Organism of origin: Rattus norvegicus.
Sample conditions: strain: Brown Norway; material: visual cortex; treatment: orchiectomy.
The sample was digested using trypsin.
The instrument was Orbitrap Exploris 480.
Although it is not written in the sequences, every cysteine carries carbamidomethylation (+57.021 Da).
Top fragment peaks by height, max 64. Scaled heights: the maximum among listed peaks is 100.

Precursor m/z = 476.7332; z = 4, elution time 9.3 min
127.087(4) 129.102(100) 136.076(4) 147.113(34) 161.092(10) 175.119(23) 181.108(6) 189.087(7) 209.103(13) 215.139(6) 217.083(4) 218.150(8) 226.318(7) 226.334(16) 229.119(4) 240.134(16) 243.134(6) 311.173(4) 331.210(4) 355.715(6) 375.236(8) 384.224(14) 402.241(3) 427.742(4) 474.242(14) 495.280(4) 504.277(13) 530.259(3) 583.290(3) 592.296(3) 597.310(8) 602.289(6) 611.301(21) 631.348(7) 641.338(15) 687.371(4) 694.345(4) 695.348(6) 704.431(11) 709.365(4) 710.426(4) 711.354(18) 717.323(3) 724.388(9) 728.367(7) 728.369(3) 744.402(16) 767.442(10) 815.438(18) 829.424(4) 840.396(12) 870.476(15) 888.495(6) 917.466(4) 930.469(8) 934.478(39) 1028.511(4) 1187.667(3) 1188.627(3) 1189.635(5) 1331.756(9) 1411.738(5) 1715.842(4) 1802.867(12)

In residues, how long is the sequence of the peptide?
16 residues.

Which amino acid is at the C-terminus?
The residue is arginine (R).

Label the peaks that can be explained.
175.119 → y_1
375.236 → y_3
504.277 → y_4
641.338 → y_5
728.369 → y_6
829.424 → y_7
930.469 → y_8
530.259 → y_9^2
1715.842 → y_14
1802.867 → y_15
189.087 → b_2
717.323 → b_6
711.354 → y_6-NH3
161.092 → a_2

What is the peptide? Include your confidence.
TSERENKETTSHETVR
Chance of being right: 99%
Alternatives: nothing close

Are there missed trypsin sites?
The number of missed sites is 2: after R4 and K7.